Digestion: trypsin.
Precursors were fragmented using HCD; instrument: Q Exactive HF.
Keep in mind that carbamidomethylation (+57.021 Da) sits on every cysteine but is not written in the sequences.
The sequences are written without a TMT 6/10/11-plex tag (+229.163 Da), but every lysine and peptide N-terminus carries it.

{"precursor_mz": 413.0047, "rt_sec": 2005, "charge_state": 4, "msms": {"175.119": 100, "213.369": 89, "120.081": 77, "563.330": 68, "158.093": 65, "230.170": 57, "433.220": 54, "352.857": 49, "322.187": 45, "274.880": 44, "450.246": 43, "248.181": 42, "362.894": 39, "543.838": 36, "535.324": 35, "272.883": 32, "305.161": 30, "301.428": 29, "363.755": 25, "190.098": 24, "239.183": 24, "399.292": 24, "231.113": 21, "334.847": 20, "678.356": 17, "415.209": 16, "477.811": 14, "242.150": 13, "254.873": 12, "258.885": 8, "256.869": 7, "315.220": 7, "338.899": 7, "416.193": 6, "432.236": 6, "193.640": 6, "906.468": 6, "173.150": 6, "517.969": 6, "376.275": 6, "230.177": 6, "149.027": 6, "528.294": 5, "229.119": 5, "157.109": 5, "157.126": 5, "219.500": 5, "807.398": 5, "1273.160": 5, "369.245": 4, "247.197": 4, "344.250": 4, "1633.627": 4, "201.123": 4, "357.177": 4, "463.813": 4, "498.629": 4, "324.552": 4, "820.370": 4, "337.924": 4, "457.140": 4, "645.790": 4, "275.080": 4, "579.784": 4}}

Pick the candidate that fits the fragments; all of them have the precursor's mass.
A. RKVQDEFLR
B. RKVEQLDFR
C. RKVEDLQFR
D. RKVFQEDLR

Answer: C
Per candidate, the matched b and y ions number 4 for A, 7 for B, 11 for C and 4 for D.

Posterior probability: 99%
Peak identities: {"120.081": "imm(F)", "157.109": "y1-H2O", "158.093": "y1-NH3", "175.119": "y1", "193.640": "b1++", "201.123": "int VE-CO", "229.119": "int VE", "230.170": "whole tag", "242.150": "int LQ", "305.161": "y2-NH3", "322.187": "y2", "324.552": "b4+++", "357.177": "int DLQ", "362.894": "b5+++", "363.755": "b2-NH3++", "432.236": "y3-H2O", "433.220": "y3-NH3", "450.246": "y3", "477.811": "b4-NH3++", "535.324": "b5-NH3++", "543.838": "b5++", "563.330": "y4", "678.356": "y5", "807.398": "y6", "906.468": "y7"}